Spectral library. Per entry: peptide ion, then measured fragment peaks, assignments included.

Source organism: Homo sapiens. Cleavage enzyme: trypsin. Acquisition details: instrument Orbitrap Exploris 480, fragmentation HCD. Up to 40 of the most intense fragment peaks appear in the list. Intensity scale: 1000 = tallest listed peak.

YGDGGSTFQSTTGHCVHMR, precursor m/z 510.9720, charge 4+
120.081; 1000 "Imm-F" / 129.066; 45 / 129.102; 281 / 136.076; 541 "Imm-Y" / 161.092; 46
165.102; 47 / 171.076; 49 / 175.119; 180 "y(1)" / 201.122; 51 / 221.091; 46 "b(2)"
228.451; 43 / 228.484; 64 / 306.158; 62 "y(2)" / 391.680; 121 "y(6)++" / 397.229; 43
420.191; 92 "y(7)++" / 443.219; 92 "y(3)" / 470.713; 118 "y(8)++" / 521.238; 95 "y(9)++" / 542.286; 81 "y(4)"
546.746; 47 / 563.770; 44 / 564.754; 186 "y(10)++" / 589.268; 78 / 602.209; 83
611.264; 69 / 618.354; 45 / 619.776; 100 "y(11)-H2O++" / 620.272; 281 "y(11)-NH3++" / 645.294; 238 "y(5)"
670.801; 111 / 694.389; 43 / 695.390; 51 / 702.807; 81 / 782.357; 82 "y(6)"
805.455; 48 / 839.376; 148 "y(7)" / 940.422; 87 "y(8)" / 1041.465; 53 "y(9)" / 1128.505; 50 "y(10)"
Match confidence: firm, 99%

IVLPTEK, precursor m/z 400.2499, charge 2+
120.081; 496 / 127.051; 147 / 129.102; 662 "y(1)-H2O" / 130.086; 267 "y(1)-NH3" / 136.075; 295
143.118; 817 / 147.113; 271 "y(1)" / 158.092; 115 / 171.113; 219 / 173.129; 139
175.119; 590 / 185.164; 625 "a(2)" / 189.066; 195 / 200.139; 398 / 201.123; 109
213.160; 302 "b(2)" / 226.119; 146 / 228.135; 133 / 228.476; 570 / 255.145; 276
272.172; 318 / 276.157; 122 "y(2)" / 283.139; 178 / 288.203; 142 / 354.202; 230
377.202; 111 "y(3)" / 402.244; 158 / 456.245; 121 "y(4)-H2O" / 462.246; 125 / 472.289; 556
474.254; 524 "y(4)" / 501.312; 118 / 515.333; 180 / 572.344; 250 / 585.370; 121
587.339; 400 "y(5)" / 612.347; 130 / 621.287; 109 / 629.371; 1000 / 686.416; 180 "y(6)"
Match confidence: firm, 99%